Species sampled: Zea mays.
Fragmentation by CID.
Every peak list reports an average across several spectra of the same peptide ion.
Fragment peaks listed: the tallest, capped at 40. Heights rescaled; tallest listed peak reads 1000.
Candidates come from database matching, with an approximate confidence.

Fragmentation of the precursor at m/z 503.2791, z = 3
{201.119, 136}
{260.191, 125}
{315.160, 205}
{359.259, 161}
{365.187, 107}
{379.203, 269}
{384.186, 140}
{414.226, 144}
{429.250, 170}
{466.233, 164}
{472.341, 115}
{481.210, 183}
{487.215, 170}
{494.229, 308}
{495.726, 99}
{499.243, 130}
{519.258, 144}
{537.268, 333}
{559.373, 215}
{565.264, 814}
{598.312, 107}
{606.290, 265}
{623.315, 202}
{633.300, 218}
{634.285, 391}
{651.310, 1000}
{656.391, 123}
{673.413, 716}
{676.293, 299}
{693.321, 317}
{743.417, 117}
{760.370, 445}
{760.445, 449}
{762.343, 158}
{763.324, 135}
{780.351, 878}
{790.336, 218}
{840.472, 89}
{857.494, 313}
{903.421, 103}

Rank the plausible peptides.
GIGHTANPSNSLVLK (confidence 99%)

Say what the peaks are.
y2 = 260.191, y3 = 359.259, y4 = 472.341, y5 = 559.373, y6 = 673.413, y7 = 760.445, y8 = 857.494, y8^2 = 429.250, b4 = 365.187, b5 = 466.233, b6 = 537.268, b7 = 651.310, y6-NH3 = 656.391, y7-NH3 = 743.417, y8-NH3 = 840.472, b6-H2O = 519.258, b7-H2O = 633.300, b7-NH3 = 634.285, a7 = 623.315, SL internal = 201.119, NSL internal = 315.160, TANP internal = 384.186, NSLV internal = 414.226, PSNSL internal = 499.243, PSNSLV internal = 598.312

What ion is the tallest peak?
The peak at m/z 651.310 is assigned to b7, which represents the first 7 residues (GIGHTAN), charge 1+.

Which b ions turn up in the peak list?
b4, b5, b6 and b7.